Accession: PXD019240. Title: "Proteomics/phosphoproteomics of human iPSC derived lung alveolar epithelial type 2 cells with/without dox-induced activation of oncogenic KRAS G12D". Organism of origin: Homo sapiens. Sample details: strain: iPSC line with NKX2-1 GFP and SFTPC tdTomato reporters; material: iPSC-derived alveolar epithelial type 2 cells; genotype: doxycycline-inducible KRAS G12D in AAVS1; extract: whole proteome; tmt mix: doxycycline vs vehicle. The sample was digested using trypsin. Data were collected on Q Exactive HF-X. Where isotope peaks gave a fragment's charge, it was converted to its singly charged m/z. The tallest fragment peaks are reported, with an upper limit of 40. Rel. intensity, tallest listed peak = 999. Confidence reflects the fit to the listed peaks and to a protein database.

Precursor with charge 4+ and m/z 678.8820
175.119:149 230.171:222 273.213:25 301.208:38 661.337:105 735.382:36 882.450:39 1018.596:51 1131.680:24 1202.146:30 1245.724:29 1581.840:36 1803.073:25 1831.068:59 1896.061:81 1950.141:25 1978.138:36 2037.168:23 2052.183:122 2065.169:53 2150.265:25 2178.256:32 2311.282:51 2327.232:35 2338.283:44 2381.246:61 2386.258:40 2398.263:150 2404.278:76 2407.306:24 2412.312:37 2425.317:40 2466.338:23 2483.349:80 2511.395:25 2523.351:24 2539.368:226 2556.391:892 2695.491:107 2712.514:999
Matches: {"[TMT6plex]-ATSGDK[TMT6plex]LNNNK[TMT6plex]FSLC[Carbamidomethyl]SIR": "very high, 99%"}
Mods: a TMT 6/10/11-plex tag on the N-terminus, a TMT 6/10/11-plex tag on K6, a TMT 6/10/11-plex tag on K11 and carbamidomethylation on C15; Formula: C108[13C]12H201N30[15N]3O35S; Calculated monoisotopic mass: 2711.4997 Da; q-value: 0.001; From protein: Disintegrin and metalloproteinase domain-containing protein 10 (ADAM10, O14672); Taxon: Homo sapiens; Measured neutral mass: 2711.499 Da
Matched peaks:
175.119,y1
735.382,y6
882.450,y7
1581.840,y11
2052.183,y13
2311.282,y16
2412.312,y17
301.208,b1
661.337,b5
1018.596,b6
1131.680,b7
1245.724,b8
1831.068,b11
1978.138,b12
2065.169,b13
2178.256,b14
2338.283,b15
2425.317,b16
2407.306,b16-H2O
273.213,a1
1803.073,a11
1950.141,a12
2037.168,a13
2150.265,a14
2712.514,prec
230.171,tag ion